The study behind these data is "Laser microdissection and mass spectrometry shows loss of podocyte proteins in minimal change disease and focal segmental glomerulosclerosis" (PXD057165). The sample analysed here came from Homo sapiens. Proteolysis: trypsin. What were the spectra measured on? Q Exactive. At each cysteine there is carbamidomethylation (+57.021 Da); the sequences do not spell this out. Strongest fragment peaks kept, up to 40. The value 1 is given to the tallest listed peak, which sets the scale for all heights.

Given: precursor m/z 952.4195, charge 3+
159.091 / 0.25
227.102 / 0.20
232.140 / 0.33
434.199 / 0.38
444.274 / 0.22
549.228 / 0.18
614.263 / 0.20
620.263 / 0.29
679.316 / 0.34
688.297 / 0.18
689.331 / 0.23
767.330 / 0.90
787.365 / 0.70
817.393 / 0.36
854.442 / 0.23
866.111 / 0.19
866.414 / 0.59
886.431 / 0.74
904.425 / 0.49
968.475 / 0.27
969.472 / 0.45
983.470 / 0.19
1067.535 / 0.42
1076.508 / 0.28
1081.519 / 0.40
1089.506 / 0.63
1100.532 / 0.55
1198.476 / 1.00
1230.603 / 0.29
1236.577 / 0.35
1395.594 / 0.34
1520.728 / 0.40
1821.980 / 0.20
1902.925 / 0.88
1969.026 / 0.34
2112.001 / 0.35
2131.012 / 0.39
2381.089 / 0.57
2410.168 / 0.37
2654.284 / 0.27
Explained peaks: immonium W (159.091), y2 (232.140), y4 (434.199), y5 (549.228), y6 (620.263), y7 (767.330), y11 (1198.476)
Sequences that fit:
1. SSFTFWKDEESSLLGDCVFADSN[Deamidated]GR (confidence 90%)
Modifications: deamidation on N23
Explained intensity: 21%
Bonds covered: 6 of 24
Taxon: Homo sapiens